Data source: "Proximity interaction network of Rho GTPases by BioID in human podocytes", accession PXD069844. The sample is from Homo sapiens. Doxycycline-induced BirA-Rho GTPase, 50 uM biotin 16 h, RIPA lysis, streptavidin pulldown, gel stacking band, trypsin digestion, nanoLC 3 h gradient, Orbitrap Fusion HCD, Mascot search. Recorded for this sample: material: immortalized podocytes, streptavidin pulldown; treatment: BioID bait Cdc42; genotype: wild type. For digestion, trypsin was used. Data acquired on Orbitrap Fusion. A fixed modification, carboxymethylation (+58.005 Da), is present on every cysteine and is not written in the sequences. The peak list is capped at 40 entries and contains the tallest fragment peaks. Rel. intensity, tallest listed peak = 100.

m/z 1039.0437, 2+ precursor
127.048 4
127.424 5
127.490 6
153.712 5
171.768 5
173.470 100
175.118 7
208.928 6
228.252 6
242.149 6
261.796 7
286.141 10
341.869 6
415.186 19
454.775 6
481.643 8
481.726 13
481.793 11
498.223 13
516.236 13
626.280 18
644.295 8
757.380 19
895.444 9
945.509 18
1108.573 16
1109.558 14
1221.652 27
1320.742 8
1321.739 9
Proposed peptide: [+27.9949]-SLGETQLVLYGDVEELKR
Assignment confidence: 90%
Other contenders: -
Mods: formylation on the N-terminus | Formula: C91H149N23O32 | Mass error: -0.5 ppm | Bond coverage: 9 of 17 | Order not shown by the fragments: S1-G3, G11-K17
Fragment assignments: y1 175.118; b3 286.141; b4 415.186; b5-H2O 498.223; b5 516.236; b6-H2O 626.280; b6 644.295; b7 757.380; y8 945.509; y9 1108.573; y10 1221.652